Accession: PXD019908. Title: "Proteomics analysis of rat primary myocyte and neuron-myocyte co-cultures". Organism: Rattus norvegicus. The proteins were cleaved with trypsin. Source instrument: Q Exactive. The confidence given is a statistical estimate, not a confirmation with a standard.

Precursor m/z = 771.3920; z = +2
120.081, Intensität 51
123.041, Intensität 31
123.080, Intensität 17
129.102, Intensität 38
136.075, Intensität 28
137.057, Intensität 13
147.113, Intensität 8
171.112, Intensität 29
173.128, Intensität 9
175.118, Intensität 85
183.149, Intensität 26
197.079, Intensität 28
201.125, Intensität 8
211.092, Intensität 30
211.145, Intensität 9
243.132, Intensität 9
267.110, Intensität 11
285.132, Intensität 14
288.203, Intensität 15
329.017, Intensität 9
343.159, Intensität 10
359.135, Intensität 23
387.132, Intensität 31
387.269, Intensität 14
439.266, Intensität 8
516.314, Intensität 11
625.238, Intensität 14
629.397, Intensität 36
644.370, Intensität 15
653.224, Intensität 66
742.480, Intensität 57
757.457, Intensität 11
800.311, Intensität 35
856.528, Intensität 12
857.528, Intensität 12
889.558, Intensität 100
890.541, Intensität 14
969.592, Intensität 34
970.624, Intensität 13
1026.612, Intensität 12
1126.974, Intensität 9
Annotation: 175.118 (y1 +R), 288.203 (y2 +I), 387.269 (y3 +V), 516.314 (y4 +E), 629.397 (y5 +L), 742.480 (y6 +I), 889.558 (y7 +F), 1026.612 (y8 +H), 387.132 (b4), 653.224 (b6 +EH), 800.311 (b7 +F), 625.238 (a6), 243.132 (int. LE), 267.110 (int. EH), 285.132 (int. HF), 120.081 (imm(F))
ID: C[+39.9949]SGVEHFILEVIR
ID confidence: 70%